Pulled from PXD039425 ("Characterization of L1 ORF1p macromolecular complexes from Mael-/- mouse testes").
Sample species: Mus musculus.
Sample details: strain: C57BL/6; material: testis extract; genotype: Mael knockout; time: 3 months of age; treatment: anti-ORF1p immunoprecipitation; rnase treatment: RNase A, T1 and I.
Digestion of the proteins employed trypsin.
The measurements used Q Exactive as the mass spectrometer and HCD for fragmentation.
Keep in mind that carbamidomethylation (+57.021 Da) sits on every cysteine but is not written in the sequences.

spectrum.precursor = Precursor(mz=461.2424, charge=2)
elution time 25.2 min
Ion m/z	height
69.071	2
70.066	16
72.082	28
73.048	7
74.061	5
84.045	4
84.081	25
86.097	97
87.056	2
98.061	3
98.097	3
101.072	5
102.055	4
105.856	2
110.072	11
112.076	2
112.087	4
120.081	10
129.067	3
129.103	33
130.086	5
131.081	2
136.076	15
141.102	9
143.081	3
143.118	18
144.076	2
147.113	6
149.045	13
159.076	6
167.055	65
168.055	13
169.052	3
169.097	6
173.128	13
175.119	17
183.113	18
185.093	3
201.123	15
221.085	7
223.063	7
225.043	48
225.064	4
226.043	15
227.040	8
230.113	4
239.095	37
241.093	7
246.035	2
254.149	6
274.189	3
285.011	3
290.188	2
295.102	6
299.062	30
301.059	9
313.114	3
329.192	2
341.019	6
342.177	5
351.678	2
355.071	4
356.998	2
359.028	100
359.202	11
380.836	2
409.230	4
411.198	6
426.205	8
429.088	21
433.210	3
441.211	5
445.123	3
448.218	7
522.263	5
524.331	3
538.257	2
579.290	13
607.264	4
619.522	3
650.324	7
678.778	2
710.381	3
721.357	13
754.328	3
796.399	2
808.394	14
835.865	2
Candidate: ISAAGYPSR
How sure: almost certain, 99%
Molecular formula: C40H64N12O13
Calculated mass: 920.4716 Da
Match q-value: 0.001
Stretches of unproven order: P7-S8
Fragment matches:
- 86.097: imm L/I
- 183.113: b2-H2O+
- 175.119: y1+
- 70.066: imm P
- 201.123: b2+
- 136.076: imm Y
- 808.394: y8+
- 173.128: a2+
- 721.357: y7+
- 579.290: y5+
- 359.202: y3+
- 650.324: y6+
- 254.149: b3-H2O+
- 522.263: y4+
- 342.177: y3-NH3+
- 112.087: imm R-NH3
- 230.113: internal-SAA